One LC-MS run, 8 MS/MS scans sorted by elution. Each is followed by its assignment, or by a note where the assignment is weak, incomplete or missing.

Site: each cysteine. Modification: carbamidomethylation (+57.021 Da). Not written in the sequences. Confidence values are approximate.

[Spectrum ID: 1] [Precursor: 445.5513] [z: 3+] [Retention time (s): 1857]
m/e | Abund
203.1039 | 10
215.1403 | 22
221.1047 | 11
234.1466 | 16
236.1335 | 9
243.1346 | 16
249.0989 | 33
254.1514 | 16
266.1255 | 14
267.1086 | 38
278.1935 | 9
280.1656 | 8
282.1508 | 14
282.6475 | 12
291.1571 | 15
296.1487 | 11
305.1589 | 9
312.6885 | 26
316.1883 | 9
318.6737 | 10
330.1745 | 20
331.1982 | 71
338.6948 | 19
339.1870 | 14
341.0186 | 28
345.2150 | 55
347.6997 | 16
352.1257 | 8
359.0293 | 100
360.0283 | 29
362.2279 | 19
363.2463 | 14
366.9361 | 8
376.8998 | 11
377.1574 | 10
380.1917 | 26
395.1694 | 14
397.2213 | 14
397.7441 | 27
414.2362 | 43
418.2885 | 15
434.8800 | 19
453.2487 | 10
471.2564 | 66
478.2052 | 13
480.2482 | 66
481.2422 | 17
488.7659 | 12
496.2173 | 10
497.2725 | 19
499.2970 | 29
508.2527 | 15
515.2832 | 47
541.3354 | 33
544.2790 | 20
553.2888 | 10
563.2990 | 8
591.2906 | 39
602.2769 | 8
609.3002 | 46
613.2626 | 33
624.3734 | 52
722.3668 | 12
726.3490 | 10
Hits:
1. IEHQTITT[Phospho]PSK: 95%
2. IEHQTIT[Phospho]TPSK: 5%
The fragments leave the site open.
Modifications: phosphorylation on T8; Molecular formula: C54H92N15O22P; Mass error: +3.1 ppm
Annotation under the best match:
215.1403,a2
234.1466,y2
243.1346,b2
296.1487,b5-H2O(2+)
305.1589,b5(2+)
316.1883,TIT internal
331.1982,y3
377.1574,EHQ-H2O internal
380.1917,b3
395.1694,EHQ internal
414.2362,y4-H3PO4
496.2173,EHQT internal
508.2527,b4
515.2832,y5-H3PO4
591.2906,b5-H2O
602.2769,y10-H2O(2+)
609.3002,b5
613.2626,y5
726.3490,y6

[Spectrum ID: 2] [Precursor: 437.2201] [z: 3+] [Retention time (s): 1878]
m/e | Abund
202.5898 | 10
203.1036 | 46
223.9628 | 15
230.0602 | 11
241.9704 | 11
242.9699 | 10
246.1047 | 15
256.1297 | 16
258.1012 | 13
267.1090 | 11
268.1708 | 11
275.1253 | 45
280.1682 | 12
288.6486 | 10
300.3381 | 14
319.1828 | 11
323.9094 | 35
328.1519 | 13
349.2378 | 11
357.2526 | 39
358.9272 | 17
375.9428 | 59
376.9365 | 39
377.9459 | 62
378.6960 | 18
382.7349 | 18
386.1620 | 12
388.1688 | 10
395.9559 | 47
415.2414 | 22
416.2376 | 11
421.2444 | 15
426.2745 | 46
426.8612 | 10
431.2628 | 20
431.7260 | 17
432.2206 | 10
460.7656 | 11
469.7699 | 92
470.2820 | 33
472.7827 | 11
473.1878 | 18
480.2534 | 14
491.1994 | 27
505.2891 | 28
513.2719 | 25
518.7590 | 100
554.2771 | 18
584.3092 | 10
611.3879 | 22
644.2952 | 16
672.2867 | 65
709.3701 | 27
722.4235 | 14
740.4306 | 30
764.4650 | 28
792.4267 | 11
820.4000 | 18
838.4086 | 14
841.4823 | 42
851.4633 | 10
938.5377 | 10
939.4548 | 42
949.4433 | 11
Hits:
1. TTAPTEGKS[Phospho]PLK: 99%
Modifications: phosphorylation on S9; Molecular formula: C53H93N14O22P; Mass error: +4.4 ppm
Annotation:
203.1036,b2
256.1297,b3-H2O
328.1519,PTE internal
357.2526,y3
421.2444,y8-H3PO4(2+)
426.2745,y4-H3PO4
469.7699,y9-H3PO4(2+)
505.2891,y10-H3PO4(2+)
513.2719,PTEGK internal
518.7590,y9(2+)
554.2771,y10(2+)
611.3879,y6-H3PO4
709.3701,y6
740.4306,y7-H3PO4
820.4000,y7-H2O
838.4086,y7
841.4823,y8-H3PO4
938.5377,y9-H3PO4
939.4548,y8

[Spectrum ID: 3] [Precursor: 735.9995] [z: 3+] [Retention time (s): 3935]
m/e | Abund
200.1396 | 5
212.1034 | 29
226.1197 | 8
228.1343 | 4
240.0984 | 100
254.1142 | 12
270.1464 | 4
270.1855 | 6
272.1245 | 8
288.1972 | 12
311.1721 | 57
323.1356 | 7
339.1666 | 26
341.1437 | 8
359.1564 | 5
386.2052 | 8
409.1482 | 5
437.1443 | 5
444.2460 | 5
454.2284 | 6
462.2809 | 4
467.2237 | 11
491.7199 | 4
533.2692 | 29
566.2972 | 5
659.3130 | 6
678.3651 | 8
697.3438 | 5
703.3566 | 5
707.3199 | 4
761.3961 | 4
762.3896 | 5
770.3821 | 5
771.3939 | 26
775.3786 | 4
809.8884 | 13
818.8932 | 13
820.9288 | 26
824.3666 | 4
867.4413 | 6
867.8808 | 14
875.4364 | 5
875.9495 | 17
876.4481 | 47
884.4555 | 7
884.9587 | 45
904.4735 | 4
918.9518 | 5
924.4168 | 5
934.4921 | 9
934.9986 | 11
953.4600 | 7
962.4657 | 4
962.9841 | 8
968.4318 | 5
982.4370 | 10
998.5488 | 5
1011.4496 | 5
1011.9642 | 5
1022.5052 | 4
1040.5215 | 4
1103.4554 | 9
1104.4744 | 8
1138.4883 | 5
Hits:
1. SPSSLSANIISS[Phospho]PKGS[Phospho]PSSSR: 65%
2. SPSSLSANIIS[Phospho]SPKGS[Phospho]PSSSR: 20%
The fragments leave the site open.
Annotation under the best match:
254.1142,b3-H2O
272.1245,b3
341.1437,b4-H2O
359.1564,b4
386.2052,LSAN internal
454.2284,b5-H2O
491.7199,y9(2+)
533.2692,y5
659.3130,y7-H3PO4
775.3786,y15-H3PO4(2+)
818.8932,y16-H3PO4(2+)
824.3666,y15(2+)
867.8808,y16(2+)
875.4364,y17-H3PO4(2+)
884.4555,y9-H3PO4
918.9518,y18-H3PO4(2+)
924.4168,y17(2+)
962.4657,y19-H3PO4(2+)
982.4370,y9
1011.4496,y19(2+)
1040.5215,b11-NH3
1138.4883,y11-H3PO4

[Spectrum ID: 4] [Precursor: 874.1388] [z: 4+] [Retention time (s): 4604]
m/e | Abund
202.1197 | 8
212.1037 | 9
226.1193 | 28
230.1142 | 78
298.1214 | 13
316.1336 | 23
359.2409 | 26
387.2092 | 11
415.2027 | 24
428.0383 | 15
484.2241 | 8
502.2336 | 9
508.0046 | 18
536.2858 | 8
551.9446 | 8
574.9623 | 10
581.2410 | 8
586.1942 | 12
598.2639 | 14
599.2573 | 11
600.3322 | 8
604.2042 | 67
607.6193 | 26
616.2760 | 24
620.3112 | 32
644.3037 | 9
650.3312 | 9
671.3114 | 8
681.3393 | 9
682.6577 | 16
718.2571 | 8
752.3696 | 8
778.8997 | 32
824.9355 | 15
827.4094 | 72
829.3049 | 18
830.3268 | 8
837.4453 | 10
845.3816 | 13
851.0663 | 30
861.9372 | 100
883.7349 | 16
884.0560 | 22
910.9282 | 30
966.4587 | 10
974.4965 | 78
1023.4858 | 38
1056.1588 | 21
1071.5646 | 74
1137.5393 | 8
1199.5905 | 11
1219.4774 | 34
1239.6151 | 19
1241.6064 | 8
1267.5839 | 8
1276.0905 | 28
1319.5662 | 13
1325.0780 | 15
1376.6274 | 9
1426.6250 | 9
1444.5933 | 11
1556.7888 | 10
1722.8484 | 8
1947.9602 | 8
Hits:
1. TQPSMVSNPGSCSDPQPS[Phospho]PEMKPHSYLDAIR: 90%
Modifications: phosphorylation on S18; Molecular formula: C143H226N41O53PS3; Mass error: +3.2 ppm
Annotation:
202.1197,a2
212.1037,b2-H2O
226.1193,QP internal
230.1142,b2
298.1214,PSM-H2O internal
316.1336,PSM internal
359.2409,y3
415.2027,PSMV internal
502.2336,PSMVS internal
536.2858,y9(2+)
600.3322,y10(2+)
604.2042,PGSCSD internal
607.6193,y15(3+)
616.2760,PSMVSN internal
644.3037,b6
682.6577,y17(3+)
778.8997,y13(2+)
837.4453,y7
845.3816,b8
861.9372,y15-H3PO4(2+)
883.7349,y23(3+)
910.9282,y15(2+)
966.4587,y16-NH3(2+)
974.4965,y8
1023.4858,y17(2+)
1071.5646,y9
1276.0905,y23-H3PO4(2+)
1325.0780,y23(2+)
1376.6274,y25-H3PO4(2+)
1556.7888,y13
1722.8484,y15-H3PO4
1947.9602,y17-H3PO4

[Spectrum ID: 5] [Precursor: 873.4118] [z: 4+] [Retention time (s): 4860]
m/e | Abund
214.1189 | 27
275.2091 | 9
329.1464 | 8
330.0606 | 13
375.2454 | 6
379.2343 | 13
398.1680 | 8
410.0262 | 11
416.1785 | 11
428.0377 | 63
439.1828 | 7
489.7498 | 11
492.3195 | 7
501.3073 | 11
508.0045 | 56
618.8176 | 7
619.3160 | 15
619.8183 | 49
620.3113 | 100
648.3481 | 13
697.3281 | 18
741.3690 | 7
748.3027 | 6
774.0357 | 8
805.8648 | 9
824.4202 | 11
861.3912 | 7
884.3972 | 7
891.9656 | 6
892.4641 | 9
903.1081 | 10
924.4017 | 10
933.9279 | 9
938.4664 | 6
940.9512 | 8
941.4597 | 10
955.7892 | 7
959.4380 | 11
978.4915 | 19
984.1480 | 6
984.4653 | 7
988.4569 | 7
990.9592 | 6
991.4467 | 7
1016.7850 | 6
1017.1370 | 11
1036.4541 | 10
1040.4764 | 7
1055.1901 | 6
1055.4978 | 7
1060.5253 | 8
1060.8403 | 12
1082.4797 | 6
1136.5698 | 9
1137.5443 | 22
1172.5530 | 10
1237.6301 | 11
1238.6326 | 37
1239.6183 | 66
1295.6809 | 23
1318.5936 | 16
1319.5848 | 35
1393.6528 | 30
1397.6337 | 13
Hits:
1. NVDSLSAPHNHPPEDPFGSVPFISHSGS[Phospho]PEKK: 55%
2. NVDSLSAPHNHPPEDPFGSVPFISHS[Phospho]GSPEKK: 15%
3. NVDSLSAPHNHPPEDPFGSVPFIS[Phospho]HSGSPEKK: 15%
The fragments leave the site open.
Annotation under the best match:
214.1189,b2
275.2091,y2
329.1464,b3
398.1680,b4-H2O
416.1785,b4
439.1828,PPED internal
501.3073,y4
648.3481,y12-H3PO4(2+)
697.3281,y12(2+)
805.8648,b15(2+)
891.9656,y17-H3PO4(2+)
892.4641,y17-H3PO4(2+)+i
938.4664,y9-H3PO4
940.9512,y17(2+)
941.4597,y17(2+)+i
991.4467,b19-NH3(2+)
1036.4541,y9
1040.4764,b20-H2O(2+)
1172.5530,b11
1295.6809,y12-H3PO4
1393.6528,y12

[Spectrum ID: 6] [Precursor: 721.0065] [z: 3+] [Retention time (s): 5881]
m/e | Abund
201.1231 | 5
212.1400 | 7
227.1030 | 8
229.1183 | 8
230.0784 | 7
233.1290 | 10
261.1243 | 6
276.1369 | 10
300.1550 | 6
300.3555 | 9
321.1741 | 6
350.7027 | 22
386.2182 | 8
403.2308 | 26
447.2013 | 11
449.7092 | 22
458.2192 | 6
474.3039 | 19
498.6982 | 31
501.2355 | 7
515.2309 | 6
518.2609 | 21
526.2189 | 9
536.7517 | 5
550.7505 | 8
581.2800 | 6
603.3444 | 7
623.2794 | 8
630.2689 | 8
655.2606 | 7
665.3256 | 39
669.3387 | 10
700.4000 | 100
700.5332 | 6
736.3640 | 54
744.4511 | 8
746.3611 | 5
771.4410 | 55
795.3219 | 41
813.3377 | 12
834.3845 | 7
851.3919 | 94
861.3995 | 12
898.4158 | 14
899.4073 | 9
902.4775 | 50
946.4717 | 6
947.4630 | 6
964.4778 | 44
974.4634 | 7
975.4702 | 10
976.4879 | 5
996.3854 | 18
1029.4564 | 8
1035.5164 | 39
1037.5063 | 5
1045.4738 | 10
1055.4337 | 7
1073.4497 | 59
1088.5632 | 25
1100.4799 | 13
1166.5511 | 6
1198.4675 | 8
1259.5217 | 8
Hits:
1. RS[Phospho]TMVGTPYWMAPEVVTR: 60%
2. RST[Phospho]MVGTPYWMAPEVVTR: 35%
The fragments leave the site open.
Annotation under the best match:
201.1231,VT internal
227.1030,PE internal
229.1183,EV internal
233.1290,PY-CO internal
261.1243,PY internal
350.7027,y6(2+)
386.2182,y7(2+)
447.2013,PYW internal
458.2192,b4-H3PO4
474.3039,y4
581.2800,b10-H3PO4(2+)
603.3444,y5
630.2689,b10(2+)
655.2606,b5
700.4000,y6
771.4410,y7
795.3219,b7-H2O
813.3377,b7
902.4775,y8
975.4702,b9-H3PO4
1055.4337,b9-H2O
1073.4497,b9
1088.5632,y9
1259.5217,b10

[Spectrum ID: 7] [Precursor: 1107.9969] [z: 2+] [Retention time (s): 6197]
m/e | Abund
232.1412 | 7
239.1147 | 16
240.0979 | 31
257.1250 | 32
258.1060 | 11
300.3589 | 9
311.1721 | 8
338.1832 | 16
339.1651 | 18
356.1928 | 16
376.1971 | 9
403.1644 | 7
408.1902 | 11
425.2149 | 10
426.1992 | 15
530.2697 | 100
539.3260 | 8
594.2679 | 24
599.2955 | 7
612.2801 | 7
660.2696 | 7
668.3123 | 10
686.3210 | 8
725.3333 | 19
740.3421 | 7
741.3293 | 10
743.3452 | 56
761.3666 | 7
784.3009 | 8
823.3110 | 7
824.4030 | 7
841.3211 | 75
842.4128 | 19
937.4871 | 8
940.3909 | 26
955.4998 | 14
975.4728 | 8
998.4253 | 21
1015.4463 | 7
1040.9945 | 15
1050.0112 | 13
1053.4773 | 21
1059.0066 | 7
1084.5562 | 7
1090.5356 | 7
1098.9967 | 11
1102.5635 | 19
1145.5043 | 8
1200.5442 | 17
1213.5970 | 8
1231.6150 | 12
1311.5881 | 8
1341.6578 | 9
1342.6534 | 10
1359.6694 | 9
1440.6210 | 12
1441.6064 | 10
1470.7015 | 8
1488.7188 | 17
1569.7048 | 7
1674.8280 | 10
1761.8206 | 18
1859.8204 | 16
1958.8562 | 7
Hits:
1. QQVSWEQEFLVGSS[Phospho]PGGSGR: 98%
Modifications: phosphorylation on S14; Molecular formula: C92H140N27O35P; Mass error: +2.2 ppm
Annotation:
232.1412,y2
239.1147,b2-H2O
240.0979,b2-NH3
257.1250,b2
338.1832,b3-H2O
339.1651,b3-NH3
356.1928,b3
376.1971,y4
403.1644,SWE internal
425.2149,b4-H2O
426.1992,b4-NH3
530.2697,y6
599.2955,y7-H3PO4
612.2801,b5-NH3
686.3210,y8-H3PO4
740.3421,b6-H2O
741.3293,b6-NH3
743.3452,y9-H3PO4
784.3009,y8
823.3110,y9-H2O
841.3211,y9
842.4128,y10-H3PO4
940.3909,y10
955.4998,y11-H3PO4
998.4253,b8-NH3
1015.4463,b8
1053.4773,y11
1059.0066,p-H3PO4(2+)
1098.9967,p-H2O(2+)
1102.5635,y12-H3PO4
1145.5043,b9-NH3
1200.5442,y12
1231.6150,y13-H3PO4
1311.5881,y13-H2O
1359.6694,y14-H3PO4
1440.6210,y14-NH3
1488.7188,y15-H3PO4
1761.8206,y17-H3PO4
1958.8562,y18

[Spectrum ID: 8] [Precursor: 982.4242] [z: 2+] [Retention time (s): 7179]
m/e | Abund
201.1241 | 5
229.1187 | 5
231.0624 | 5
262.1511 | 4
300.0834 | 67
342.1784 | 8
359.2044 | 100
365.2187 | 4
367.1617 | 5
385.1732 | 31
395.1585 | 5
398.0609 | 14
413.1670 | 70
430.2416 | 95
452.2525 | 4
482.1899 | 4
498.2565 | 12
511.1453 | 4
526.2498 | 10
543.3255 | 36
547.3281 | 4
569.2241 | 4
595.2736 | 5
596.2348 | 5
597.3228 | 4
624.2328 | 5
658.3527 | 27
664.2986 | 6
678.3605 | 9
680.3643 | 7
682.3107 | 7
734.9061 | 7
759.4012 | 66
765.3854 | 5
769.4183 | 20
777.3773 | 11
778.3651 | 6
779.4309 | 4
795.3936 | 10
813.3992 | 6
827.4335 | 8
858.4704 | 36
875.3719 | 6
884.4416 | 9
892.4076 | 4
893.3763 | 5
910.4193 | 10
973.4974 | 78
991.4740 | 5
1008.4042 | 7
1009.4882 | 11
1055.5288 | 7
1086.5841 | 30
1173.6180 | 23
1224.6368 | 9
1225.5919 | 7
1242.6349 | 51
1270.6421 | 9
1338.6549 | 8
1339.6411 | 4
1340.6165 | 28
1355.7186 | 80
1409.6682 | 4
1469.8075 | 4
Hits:
1. DDS[Phospho]IIS[Phospho]SLDVTDIAPSR: 98%
Modifications: phosphorylation on S3 and phosphorylation on S6; Molecular formula: C75H128N20O37P2; Mass error: +5.8 ppm
Annotation:
201.1241,SL internal
229.1187,LD internal
231.0624,b2
262.1511,y2
300.0834,b3-H3PO4
342.1784,y3-NH3
359.2044,y3
398.0609,b3
413.1670,b4-H3PO4
430.2416,y4
511.1453,b4
526.2498,b5-H3PO4
543.3255,y5
596.2348,a5
624.2328,b5
658.3527,y6
678.3605,y13-H3PO4(2+)
734.9061,y14-H3PO4(2+)
759.4012,y7
858.4704,y8
893.3763,b8-H3PO4
973.4974,y9
1008.4042,b9-H3PO4
1086.5841,y10
1173.6180,y11
1242.6349,y12-H3PO4
1340.6165,y12
1355.7186,y13-H3PO4

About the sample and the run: The material is from Homo sapiens. Sample conditions: strain: Jurkat (CD22BBz CAR clone) co-incubated with NALM6; material: cells; time: 15 min co-incubation; extract: phosphopeptides (TiO2 and Fe-NTA enrichment); fraction: high pH fraction 11. The protein sample was treated with trypsin for digestion. Fragmentation by HCD; spectra measured on Q Exactive HF-X.